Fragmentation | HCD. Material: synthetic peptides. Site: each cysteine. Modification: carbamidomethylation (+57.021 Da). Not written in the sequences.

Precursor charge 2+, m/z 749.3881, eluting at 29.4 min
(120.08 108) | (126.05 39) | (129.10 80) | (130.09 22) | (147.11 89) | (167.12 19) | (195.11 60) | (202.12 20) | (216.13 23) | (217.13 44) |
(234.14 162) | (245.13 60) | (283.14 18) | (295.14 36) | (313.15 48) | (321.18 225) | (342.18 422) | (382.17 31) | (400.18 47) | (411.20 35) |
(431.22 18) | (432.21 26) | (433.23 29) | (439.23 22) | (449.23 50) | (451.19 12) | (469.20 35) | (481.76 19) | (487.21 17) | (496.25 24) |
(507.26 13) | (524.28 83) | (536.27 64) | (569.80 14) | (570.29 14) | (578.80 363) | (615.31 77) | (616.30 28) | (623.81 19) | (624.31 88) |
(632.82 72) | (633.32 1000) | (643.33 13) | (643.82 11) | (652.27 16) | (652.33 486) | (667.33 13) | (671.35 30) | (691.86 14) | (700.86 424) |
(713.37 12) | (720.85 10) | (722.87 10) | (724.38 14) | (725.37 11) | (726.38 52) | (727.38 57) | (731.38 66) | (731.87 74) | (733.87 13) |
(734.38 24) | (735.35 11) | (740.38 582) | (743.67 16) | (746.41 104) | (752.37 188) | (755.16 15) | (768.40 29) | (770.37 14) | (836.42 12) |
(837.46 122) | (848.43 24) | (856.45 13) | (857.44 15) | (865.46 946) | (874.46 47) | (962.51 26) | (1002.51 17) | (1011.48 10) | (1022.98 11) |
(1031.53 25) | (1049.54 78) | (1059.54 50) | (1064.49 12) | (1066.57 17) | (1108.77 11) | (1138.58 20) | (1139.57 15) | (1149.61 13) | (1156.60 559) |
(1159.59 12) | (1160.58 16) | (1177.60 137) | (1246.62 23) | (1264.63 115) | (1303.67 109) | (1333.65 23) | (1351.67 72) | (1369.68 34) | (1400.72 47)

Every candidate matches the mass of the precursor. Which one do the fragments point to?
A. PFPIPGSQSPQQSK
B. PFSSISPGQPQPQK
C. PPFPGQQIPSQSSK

C.

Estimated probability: 0.99
Peak assignments: 147.11 (y1), 234.14 (y2), 321.18 (y3), 449.23 (y4), 536.27 (y5), 633.32 (y6), 746.41 (y7), 874.46 (y8), 1002.51 (y9), 1059.54 (y10), 1156.60 (y11), 578.80 (y11(2+)), 1303.67 (y12), 652.33 (y12(2+)), 1400.72 (y13), 700.86 (y13(2+)), 195.11 (b2), 342.18 (b3), 439.23 (b4), 496.25 (b5), 624.31 (b6), 752.37 (b7), 865.46 (b8), 962.51 (b9), 1049.54 (b10), 1177.60 (b11), 1264.63 (b12), 1351.67 (b13), 129.10 (y1-H2O), 130.09 (y1-NH3), 216.13 (y2-H2O), 431.22 (y4-H2O), 432.21 (y4-NH3), 615.31 (y6-H2O), 616.30 (y6-NH3), 856.45 (y8-H2O), 857.44 (y8-NH3), 1138.58 (y11-H2O), 1139.57 (y11-NH3), 569.80 (y11-H2O(2+)), 570.29 (y11-NH3(2+)), 643.33 (y12-H2O(2+)), 643.82 (y12-NH3(2+)), 691.86 (y13-H2O(2+)), 735.35 (b7-NH3), 848.43 (b8-NH3), 1031.53 (b10-H2O), 1159.59 (b11-H2O), 1160.58 (b11-NH3), 1246.62 (b12-H2O), 1333.65 (b13-H2O), 167.12 (a2), 724.38 (a7), 837.46 (a8), 1149.61 (a11), 740.38 (precursor-H2O(2+)), 217.13 (int. PF-CO), 245.13 (int. PF), 283.14 (int. PGQ), 295.14 (int. PSQ-H2O), 313.15 (int. PSQ), 400.18 (int. PSQS), 411.20 (int. PGQQ), 487.21 (int. PSQSS), 524.28 (int. PGQQI), 120.08 (imm F)